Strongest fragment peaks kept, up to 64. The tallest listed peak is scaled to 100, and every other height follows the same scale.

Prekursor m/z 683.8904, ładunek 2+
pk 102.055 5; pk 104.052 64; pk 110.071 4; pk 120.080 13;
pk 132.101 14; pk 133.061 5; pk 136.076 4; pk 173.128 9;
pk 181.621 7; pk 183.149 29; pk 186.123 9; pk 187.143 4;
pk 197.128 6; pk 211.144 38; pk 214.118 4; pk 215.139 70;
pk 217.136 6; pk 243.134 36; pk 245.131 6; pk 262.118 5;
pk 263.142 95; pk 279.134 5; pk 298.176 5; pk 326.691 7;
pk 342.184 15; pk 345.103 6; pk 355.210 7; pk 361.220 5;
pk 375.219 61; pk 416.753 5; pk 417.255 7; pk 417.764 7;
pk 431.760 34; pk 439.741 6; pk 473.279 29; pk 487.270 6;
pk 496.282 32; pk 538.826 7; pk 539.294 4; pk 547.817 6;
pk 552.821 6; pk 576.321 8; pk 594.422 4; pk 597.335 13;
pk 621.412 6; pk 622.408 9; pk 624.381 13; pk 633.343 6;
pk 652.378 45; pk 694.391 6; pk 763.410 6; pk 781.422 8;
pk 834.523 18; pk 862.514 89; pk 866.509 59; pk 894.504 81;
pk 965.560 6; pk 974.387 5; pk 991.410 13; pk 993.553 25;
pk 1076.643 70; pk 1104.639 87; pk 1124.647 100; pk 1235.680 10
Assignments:
- Imm-E, 102.06
- Imm-M, 104.05
- y1, 132.10
- int. IP-CO, 183.15
- int. IP, 211.14
- a2, 215.14
- b2, 243.13
- y2-H2O, 245.13
- y2, 263.14
- int. PSI, 298.18
- int. PIM, 342.18
- int. PTR, 355.21
- y4, 473.28
- b9++, 496.28
- int. PTRPS, 539.29
- b10++, 552.82
- b5, 597.34
- int. PTRPSI, 652.38
- b6, 694.39
- b7-H2O, 763.41
- b7, 781.42
- a8, 866.51
- b8, 894.50
- a10, 1076.64
- b10, 1104.64
- y10, 1124.65
- b11, 1235.68
Candidate peptides:
1. LEPTRPSIPIML [almost certain, 99%]
Molecular formula: C62H107N15O17S
Precursor error: -2.0 ppm
Matched intensity: 68%
Backbone bonds with an ion: 8 of 11
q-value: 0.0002
Measured neutral mass: 1365.766 Da
Specificity: one end was not made by the enzyme
Order not fixed by the main ion series: L1-E2, P3-R5

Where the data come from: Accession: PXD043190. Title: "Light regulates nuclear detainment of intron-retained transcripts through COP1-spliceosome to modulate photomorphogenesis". Sample organism: Arabidopsis thaliana. Protease used: trypsin. Acquisition: HCD on Orbitrap Fusion.